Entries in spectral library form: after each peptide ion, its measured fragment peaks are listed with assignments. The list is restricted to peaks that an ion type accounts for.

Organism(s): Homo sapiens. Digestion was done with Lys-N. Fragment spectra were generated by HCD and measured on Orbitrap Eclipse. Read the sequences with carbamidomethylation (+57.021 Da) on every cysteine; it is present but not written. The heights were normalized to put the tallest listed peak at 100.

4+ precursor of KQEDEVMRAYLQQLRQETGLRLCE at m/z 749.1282
120.081;13 (b2-18^2)
136.076;10 (immonium Y)
239.150;6 (b2-18)
240.134;6 (b2-17)
257.160;4 (b2)
712.033;3 (y17^3)
744.628;5 (p-18^4)
744.873;54 (p-17^4)
745.123;83 (p-17^4 M+1)
745.375;73 (p-17^4 M+2)
747.391;5 (y6)
751.896;4 (y12^2)
788.754;11 (y19^3)
831.763;11 (y20^3)
848.415;4 (y7)
870.114;17 (y21^3)
872.454;6 (y14^2)
913.119;64 (y22^3)
945.479;4 (y15-17^2)
953.988;5 (y15^2)
955.807;100 (y23^3)
959.463;7 (y8-18)
977.461;4 (y8)
989.515;6 (y16^2)
1105.528;5 (y9)
Confidence in the match: 0.99